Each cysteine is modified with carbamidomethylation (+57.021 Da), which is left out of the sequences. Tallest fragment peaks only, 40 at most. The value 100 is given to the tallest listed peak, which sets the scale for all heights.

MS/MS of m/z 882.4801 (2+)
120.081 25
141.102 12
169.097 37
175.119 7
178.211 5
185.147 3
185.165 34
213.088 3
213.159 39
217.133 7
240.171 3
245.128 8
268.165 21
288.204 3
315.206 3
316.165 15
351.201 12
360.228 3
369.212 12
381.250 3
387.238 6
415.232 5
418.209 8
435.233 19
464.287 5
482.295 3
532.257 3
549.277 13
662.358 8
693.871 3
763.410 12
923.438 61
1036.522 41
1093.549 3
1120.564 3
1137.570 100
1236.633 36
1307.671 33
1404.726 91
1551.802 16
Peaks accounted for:
  175.119 y1
  435.233 y3
  549.277 y4
  662.358 y5
  763.410 y6
  923.438 y7
  1036.522 y8
  1137.570 y9
  1236.633 y10
  1307.671 y11
  1404.726 y12
  1551.802 y13
  213.159 b2
  360.228 b3
  418.209 y3-17
  185.165 a2
  141.102 internal PA-28
  169.097 internal PA
  217.133 internal FP-28
  245.128 internal FP
  268.165 internal PAV
  316.165 internal FPA
  369.212 internal PAVT
  415.232 internal VFPA
  482.295 internal PAVTI
  120.081 imm F
Peptide call: LVFPAVTICTLNPYR (99%)
Theoretical neutral mass: 1762.9440 Da | Explained intensity: 92% | Cleavages seen: 12 of 14 | Residues the ladder does not order: L1-V2, P13-Y14

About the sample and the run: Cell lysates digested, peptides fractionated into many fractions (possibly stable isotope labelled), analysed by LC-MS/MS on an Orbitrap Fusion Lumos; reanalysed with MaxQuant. Digestion protease: trypsin. The measurements were made on Orbitrap Fusion Lumos.